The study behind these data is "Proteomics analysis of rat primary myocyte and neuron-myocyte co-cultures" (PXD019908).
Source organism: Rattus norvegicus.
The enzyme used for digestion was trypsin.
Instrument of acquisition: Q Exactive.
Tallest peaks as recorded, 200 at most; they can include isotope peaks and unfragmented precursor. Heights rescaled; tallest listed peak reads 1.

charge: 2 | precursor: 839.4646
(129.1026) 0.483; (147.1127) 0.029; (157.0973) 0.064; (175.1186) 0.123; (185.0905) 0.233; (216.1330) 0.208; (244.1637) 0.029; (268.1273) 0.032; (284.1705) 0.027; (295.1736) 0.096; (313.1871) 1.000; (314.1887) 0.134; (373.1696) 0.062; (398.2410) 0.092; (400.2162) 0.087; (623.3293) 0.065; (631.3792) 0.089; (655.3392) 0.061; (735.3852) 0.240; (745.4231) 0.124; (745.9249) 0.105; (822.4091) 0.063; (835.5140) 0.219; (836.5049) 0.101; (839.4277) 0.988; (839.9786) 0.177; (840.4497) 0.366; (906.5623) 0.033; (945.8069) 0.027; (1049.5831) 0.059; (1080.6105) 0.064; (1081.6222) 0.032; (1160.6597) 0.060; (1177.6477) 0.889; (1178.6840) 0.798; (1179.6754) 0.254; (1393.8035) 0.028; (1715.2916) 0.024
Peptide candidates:
#1 TSPSKPSSAPALRPGPK [99%]
Mass error: -3.8 ppm
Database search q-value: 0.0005
Species: Rattus norvegicus
Residues whose order the peaks leave open: T1-S2, P3-S4, P10-R13, P14-G15
Fragment ions: {"129.10": "y_1-H2O", "147.11": "y_1", "244.16": "y_2", "268.13": "b_3-H2O", "295.17": "internal PSK-H2O", "313.19": "internal PSK", "314.19": "internal PSK M+1", "373.17": "b_4", "398.24": "y_4", "400.22": "internal SPSK", "745.42": "y_15^2+", "745.92": "y_15^2+ M+1", "835.51": "y_8", "906.56": "y_9", "1080.61": "y_11", "1081.62": "y_11 M+1", "1160.66": "y_12-NH3", "1177.65": "y_12"}